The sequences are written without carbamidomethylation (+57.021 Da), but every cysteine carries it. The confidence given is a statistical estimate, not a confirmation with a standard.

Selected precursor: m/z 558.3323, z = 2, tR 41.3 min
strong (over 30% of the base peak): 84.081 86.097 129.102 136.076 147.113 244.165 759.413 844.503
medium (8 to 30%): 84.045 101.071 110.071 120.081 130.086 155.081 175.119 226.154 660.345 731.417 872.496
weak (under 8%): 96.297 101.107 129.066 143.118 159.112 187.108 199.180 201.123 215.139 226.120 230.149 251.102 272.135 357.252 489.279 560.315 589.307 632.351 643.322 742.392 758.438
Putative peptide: RDFVAAVLPK (99%)
Error: +0.2 ppm
Intensity explained: 74%
Cleavages seen: 6 of 9
Species: Escherichia coli
Residues whose order the peaks leave open: R1-D2, F3-A5
Labelled peaks: 147.113 = y1 +K; 244.165 = y2 +P; 357.252 = y3 +L; 272.135 = b2 +RD; 589.307 = b5 +FVA; 660.345 = b6 +A; 759.413 = b7 +V; 872.496 = b8 +L; 129.102 = y1-H2O; 130.086 = y1-NH3; 226.154 = y2-H2O; 643.322 = b6-NH3; 742.392 = b7-NH3; 632.351 = a6; 731.417 = a7; 844.503 = a8; 84.081 = immonium K-NH3; 86.097 = immonium L/I; 101.107 = immonium K; 120.081 = immonium F

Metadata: The sample analysed here came from Escherichia coli. The digest was prepared with trypsin. Mass spectrometer Q Exactive, fragmentation HCD.